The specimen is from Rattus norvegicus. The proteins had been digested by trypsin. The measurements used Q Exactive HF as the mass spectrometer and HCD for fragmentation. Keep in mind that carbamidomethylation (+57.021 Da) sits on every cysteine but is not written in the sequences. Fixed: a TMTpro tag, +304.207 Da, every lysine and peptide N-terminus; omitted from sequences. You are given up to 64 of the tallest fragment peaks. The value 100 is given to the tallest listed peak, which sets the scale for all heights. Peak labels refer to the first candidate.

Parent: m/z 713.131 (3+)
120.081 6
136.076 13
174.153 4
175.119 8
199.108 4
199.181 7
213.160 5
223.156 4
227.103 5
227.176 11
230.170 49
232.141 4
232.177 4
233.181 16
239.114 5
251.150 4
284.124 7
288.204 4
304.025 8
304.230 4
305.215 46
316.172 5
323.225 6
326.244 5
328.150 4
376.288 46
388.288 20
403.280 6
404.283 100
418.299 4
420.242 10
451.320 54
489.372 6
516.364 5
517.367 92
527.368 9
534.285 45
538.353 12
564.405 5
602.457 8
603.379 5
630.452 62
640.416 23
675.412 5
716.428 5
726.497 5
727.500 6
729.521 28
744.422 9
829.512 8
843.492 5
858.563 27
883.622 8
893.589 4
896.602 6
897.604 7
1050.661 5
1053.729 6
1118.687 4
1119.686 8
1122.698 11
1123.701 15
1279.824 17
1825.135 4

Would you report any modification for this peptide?
No, nothing to report.

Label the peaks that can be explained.
mz,ion
451.32,y1
883.62,y2
1053.73,y4
527.37,y4^2
1279.82,y6
640.42,y6^2
404.28,b1
517.37,b2
630.45,b3
729.52,b4
858.56,b5
376.29,a1
489.37,a2
602.46,a3
199.11,internal EP-CO
199.18,internal LI-CO
213.16,internal IV
227.10,internal EP
227.18,internal LI
284.12,internal PEG
326.24,internal LIV
829.51,internal PEGIK
305.22,tag ion

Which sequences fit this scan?
#1 VLIVEPEGIKK (prob. 0.99)

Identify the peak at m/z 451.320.
m/z 451.320 is identified as y1, representing the last residue (K), charge 1+.

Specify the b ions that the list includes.
b1, b2, b3, b4 and b5.

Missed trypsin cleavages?
The chain stayed uncut after K10, which makes 1.